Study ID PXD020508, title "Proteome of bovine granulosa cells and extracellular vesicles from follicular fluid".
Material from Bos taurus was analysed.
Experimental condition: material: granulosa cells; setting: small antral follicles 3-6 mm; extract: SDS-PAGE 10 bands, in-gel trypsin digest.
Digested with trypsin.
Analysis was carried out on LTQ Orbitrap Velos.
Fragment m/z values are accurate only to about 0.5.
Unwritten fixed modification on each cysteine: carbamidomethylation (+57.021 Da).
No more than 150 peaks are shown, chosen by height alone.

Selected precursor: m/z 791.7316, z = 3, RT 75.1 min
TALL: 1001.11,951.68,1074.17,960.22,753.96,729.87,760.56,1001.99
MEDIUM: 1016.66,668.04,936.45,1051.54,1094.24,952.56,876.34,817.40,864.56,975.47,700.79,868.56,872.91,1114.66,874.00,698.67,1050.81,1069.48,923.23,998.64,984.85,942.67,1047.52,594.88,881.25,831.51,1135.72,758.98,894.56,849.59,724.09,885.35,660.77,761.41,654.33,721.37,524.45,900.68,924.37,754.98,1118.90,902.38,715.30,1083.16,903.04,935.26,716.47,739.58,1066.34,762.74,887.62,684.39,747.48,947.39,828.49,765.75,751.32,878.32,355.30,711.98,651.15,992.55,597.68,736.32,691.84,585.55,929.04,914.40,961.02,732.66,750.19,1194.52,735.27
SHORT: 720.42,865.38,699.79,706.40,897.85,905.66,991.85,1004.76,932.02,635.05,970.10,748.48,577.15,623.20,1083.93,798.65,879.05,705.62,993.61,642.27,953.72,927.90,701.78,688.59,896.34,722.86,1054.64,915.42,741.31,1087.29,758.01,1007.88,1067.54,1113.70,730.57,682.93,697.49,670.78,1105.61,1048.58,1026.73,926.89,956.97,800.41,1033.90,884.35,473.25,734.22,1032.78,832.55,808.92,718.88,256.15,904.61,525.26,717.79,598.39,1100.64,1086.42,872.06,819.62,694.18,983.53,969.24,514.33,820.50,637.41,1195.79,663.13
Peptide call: DASVVGFFKDLFSEAHSEFLK [very strong]
PTMs: none
Molecular formula: C111H161N25O33
Mass error: +1.7 ppm
From protein: Protein disulfide-isomerase A3 (PDIA3, P38657)
Neutral mass: 2372.173 Da
Order not fixed by the main ion series: D1-A2, V5-G6, F7-F12, S17-K21
Peak identities: [(668.04, "y17+++"), (698.67, "b13-H2O++"), (729.87, "y19+++"), (760.56, "y6"), (761.41, "y6 isotope"), (831.51, "y7"), (832.55, "y7 isotope"), (876.34, "b16++"), (923.23, "y15++"), (942.67, "y8-H2O or y16-H2O++"), (951.68, "b9 or y16++"), (960.22, "y8"), (961.02, "y8 isotope"), (1001.11, "y17++"), (1047.52, "y9"), (1048.58, "y9 isotope"), (1050.81, "y18++"), (1094.24, "y19++")]